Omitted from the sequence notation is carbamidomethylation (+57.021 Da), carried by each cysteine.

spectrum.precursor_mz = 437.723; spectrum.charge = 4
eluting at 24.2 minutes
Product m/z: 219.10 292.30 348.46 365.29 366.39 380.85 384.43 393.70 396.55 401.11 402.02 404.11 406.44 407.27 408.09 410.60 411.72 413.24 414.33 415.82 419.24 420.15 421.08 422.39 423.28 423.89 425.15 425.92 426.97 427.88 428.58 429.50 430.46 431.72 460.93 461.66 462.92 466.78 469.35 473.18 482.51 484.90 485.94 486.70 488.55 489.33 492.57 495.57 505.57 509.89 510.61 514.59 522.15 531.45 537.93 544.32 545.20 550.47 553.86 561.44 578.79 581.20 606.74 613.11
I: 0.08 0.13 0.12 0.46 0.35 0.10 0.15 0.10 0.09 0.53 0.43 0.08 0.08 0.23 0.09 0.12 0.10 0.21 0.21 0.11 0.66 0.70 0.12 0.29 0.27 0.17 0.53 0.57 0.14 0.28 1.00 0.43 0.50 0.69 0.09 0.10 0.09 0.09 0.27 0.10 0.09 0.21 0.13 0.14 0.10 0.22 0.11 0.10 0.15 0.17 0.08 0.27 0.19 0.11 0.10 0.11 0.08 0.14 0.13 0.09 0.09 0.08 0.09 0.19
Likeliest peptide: no confident match
Precursor neutral mass: 1746.863 Da

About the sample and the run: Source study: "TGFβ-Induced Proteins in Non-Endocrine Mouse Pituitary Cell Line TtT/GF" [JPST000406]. The sample comes from Mus musculus. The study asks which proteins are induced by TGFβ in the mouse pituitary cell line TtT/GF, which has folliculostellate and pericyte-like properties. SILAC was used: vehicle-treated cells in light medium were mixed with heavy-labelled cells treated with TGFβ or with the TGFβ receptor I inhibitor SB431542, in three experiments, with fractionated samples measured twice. The sample: strain: TtT/GF; material: cultured cells; silac mix: vehicle (light) and TGFβ (heavy); fraction: fraction 24. Proteins were cut into peptides with trypsin. Measurements were performed with LTQ Orbitrap as the instrument. Fragment masses are of low resolution, good to about 0.5 m/z.